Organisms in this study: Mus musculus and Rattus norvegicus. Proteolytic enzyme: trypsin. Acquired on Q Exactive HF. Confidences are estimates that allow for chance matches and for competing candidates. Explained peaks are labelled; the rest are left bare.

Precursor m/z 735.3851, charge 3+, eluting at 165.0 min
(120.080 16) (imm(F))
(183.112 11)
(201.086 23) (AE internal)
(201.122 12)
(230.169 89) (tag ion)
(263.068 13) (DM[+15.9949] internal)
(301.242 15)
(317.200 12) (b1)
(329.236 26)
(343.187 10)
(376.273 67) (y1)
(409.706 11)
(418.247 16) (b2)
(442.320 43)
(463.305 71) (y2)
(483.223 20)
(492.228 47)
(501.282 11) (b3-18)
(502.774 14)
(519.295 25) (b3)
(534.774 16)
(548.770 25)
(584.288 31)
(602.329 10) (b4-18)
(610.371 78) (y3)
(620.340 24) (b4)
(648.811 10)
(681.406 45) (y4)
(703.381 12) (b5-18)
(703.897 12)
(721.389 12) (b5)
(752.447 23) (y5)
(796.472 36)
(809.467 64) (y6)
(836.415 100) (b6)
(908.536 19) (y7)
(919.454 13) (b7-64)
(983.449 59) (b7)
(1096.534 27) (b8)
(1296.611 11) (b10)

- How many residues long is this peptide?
  17 residues in total.

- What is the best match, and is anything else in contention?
  [+229.1629]-STTTTDM[+15.9949]IAEVGAAFSK[+229.1629]
Est. probability: 0.99

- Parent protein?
  ATP-dependent (S)-NAD(P)H-hydrate dehydratase (Naxd, D4AAT7, Rattus norvegicus), residues 323 to 339 (shared; other genes: 1).

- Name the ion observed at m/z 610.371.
  The ion at m/z 610.371 is y3, corresponding to the last 3 residues (FSK), charge 1+.

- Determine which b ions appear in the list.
  b1, b2, b3, b4, b5, b6, b7, b8 and b10.